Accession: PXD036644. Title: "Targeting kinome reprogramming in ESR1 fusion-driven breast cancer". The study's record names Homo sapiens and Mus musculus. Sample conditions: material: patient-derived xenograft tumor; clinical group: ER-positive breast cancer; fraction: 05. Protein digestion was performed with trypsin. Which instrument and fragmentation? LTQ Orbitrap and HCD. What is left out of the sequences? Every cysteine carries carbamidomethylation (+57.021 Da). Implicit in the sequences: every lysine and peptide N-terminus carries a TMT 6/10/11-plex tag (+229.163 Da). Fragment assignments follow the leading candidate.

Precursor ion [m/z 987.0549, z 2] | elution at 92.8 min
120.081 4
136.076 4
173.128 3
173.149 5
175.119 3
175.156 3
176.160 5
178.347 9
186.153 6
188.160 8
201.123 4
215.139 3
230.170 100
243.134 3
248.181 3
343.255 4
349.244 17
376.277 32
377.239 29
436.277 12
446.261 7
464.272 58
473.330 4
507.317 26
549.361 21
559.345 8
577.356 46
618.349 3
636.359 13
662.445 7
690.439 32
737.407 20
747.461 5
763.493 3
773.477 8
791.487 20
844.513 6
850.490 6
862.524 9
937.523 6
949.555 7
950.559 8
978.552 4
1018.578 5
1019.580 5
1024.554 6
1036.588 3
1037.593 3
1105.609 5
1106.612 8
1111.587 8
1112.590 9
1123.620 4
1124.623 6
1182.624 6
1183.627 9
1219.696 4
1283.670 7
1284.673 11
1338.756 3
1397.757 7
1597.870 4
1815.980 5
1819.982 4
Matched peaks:
m/z 376.28: y_1 +K
m/z 507.32: y_2 +M
m/z 636.36: y_3 +E
m/z 737.41: y_4 +T
m/z 850.49: y_5 +I
m/z 937.52: y_6 +S
m/z 1024.55: y_7 +S
m/z 1111.59: y_8 +S
m/z 1182.62: y_9 +A
m/z 1283.67: y_10 +T
m/z 377.24: b_1 +F
m/z 464.27: b_2 +S
m/z 577.36: b_3 +L
m/z 690.44: b_4 +L
m/z 791.49: b_5 +T
m/z 862.52: b_6 +A
m/z 949.56: b_7 +S
m/z 1036.59: b_8 +S
m/z 1123.62: b_9 +S
m/z 618.35: y_3-H2O
m/z 446.26: b_2-H2O
m/z 559.35: b_3-H2O
m/z 773.48: b_5-H2O
m/z 844.51: b_6-H2O
m/z 1018.58: b_8-H2O
m/z 1105.61: b_9-H2O
m/z 349.24: a_1
m/z 436.28: a_2
m/z 549.36: a_3
m/z 662.45: a_4
m/z 763.49: a_5
m/z 978.55: precursor-NH3 2+
m/z 173.13: SL-CO internal
m/z 201.12: SL internal
m/z 215.14: LT internal
m/z 120.08: imm(F)
m/z 230.17: tag ion
m/z 950.56: b_7 isotope
m/z 1019.58: b_8-H2O isotope
m/z 1037.59: b_8 isotope
m/z 1112.59: y_8 isotope
m/z 1124.62: b_9 isotope
m/z 1284.67: y_10 isotope
Proposed sequence: FSLLTASSSITEMK (prob. 99%)
Chemical formula: C82[13C]8H151N17[15N]2O27S
Calculated mass: 1972.0957 Da
Precursor mass error: -0.2 ppm
Cleavages seen: 13 of 13
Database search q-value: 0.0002
Neutral mass: 1972.095 Da
Stretches of unproven order: none